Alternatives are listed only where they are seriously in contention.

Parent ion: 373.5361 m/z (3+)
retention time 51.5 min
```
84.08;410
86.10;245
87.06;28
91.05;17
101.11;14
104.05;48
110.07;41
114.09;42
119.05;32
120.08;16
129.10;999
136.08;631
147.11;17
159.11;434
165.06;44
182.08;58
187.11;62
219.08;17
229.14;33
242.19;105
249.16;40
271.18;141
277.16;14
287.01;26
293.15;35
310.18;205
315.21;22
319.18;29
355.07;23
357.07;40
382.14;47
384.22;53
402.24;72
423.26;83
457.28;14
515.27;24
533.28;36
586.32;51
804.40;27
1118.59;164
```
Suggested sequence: SVKSMYLKY (confident, 99%)
Precursor error: +2.1 ppm | Intensity explained: 65% | Bond coverage: 7 of 8 | Protein match: Sacsin (SACS, Q9NZJ4) | Taxon: Homo sapiens | Precursor neutral mass: 1117.586 Da
Ions assigned: 84.08 -> imm(K-NH3) | 86.10 -> imm(L/I) | 101.11 -> imm(K) | 104.05 -> imm(M) | 136.08 -> imm(Y) | 159.11 -> a2 | 182.08 -> y1 | 187.11 -> b2 | 219.08 -> SM internal | 242.19 -> LK internal | 249.16 -> YL-CO internal | 277.16 -> YL internal | 293.15 -> y2-NH3 | 310.18 -> y2 | 315.21 -> b3 | 382.14 -> SMY internal | 384.22 -> b4-H2O | 402.24 -> b4 | 423.26 -> y3 | 515.27 -> b5-H2O | 533.28 -> b5 | 586.32 -> y4 | 804.40 -> y6 | 1118.59 -> parent

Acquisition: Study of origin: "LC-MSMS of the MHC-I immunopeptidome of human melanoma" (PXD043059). Organism(s): Homo sapiens. Conditions of this sample: extract: MHC class I immunoprecipitated peptides. Sample preparation did not include digestion with a protease. Acquisition instrument: orbitrap.